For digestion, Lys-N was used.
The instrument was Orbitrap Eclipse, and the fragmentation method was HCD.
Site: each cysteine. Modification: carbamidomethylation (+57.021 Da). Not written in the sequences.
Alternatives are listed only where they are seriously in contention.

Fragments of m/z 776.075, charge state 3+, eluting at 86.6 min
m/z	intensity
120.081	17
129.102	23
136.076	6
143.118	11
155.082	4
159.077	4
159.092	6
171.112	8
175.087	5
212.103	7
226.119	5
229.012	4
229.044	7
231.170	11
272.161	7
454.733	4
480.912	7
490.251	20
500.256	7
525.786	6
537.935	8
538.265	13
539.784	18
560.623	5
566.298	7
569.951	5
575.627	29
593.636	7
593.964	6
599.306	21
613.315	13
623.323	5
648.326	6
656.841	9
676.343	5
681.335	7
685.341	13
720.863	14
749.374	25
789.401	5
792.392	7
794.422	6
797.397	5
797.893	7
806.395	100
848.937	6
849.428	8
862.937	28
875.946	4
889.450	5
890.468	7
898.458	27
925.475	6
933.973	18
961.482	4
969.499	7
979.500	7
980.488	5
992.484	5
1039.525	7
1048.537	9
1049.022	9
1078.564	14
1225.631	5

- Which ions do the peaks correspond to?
  y2 at 231.170; b6 at 681.335; b7 at 794.422; b9++ at 454.733; b10 at 979.500; b10++ at 490.251; b11 at 1078.564; b11++ at 539.784; b12 at 1225.631; b12++ at 613.315; b13++ at 656.841; b14++ at 685.341; b15++ at 720.863; b16++ at 749.374; b17++ at 806.395; b18++ at 862.937; b19++ at 898.458; b20++ at 933.973; b21++ at 969.499; b23++ at 1048.537; b10-H2O at 961.482; b13-NH3++ at 648.326; b14-H2O++ at 676.343; b17-H2O++ at 797.397; b17-NH3++ at 797.893; b19-H2O++ at 889.450; b20-NH3++ at 925.475; b23-H2O++ at 1039.525; LG-CO internal at 143.118; AS internal at 159.077; LG internal at 171.112; TGL internal at 272.161; imm(F) at 120.081

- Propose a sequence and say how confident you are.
  KEQASHLGGAVFSGAGNIAAATGLV [very high, 99%]

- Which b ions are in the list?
  b6, b7, b9, b10, b11, b12, b13, b14, b15, b16, b17, b18, b19, b20, b21 and b23.

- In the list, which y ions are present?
  y2.